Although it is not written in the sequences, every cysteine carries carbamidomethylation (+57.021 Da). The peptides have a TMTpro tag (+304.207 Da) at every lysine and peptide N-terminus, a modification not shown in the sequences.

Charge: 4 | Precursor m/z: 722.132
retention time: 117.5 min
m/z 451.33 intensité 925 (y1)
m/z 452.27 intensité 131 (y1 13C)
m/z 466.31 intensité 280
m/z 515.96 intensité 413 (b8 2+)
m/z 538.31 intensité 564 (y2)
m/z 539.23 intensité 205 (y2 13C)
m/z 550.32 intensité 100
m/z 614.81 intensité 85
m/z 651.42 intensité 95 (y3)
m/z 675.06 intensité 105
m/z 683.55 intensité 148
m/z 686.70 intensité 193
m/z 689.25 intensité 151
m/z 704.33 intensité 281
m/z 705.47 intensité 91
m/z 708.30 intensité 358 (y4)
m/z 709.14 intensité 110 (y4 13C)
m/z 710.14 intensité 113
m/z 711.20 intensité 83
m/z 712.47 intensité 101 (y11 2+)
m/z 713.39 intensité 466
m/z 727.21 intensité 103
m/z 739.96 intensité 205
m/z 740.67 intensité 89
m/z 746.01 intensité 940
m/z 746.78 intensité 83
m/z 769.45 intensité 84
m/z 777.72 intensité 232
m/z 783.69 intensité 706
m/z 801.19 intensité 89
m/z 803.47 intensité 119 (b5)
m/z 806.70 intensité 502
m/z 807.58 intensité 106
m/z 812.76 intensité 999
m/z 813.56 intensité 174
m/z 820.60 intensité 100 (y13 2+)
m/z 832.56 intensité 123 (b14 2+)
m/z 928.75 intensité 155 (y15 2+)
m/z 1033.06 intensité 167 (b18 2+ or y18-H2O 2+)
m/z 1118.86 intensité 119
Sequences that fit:
- EALGQAGVSETDNSSQDALGLSK, probability 90%
Modified residues: only the fixed ones
Monoisotopic mass: 2884.4911 Da
Intensity explained: 35%
Cleavages seen: 9 of 22
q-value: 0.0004
Source protein: Liprin-alpha-1 (PPFIA1, Q13136)
Order taken from the database: E1-Q5, A6-V8, S9-E10, T11-D12, N13-S14, S15-L19

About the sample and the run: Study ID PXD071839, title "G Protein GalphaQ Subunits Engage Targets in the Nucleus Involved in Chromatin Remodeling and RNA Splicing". This one is from Homo sapiens. Proximity labeling screen to identify signaling partners of the G protein alpha subunit Galphaq in HEK293A cells using TurboID fused to wild-type or constitutively active (Q209L) Galphaq, with a plasma membrane-targeted TurboID-CaaX as a non-specific control, each in triplicate. Biotinylated proteins were captured by streptavidin and quantified by TMT10plex multiplexed LC-MS/MS. The sample: strain: HEK293A; material: cells; extract: streptavidin pulldown of biotinylated proteins; multiplexed conditions: Galphaq(Q209L)-TurboID, Galphaq(wild type)-TurboID, TurboID-CaaX control. The digestion used trypsin. The measurements used Orbitrap Fusion as the mass spectrometer and CID for fragmentation. The fragment scans are low resolution (about ±0.5 m/z).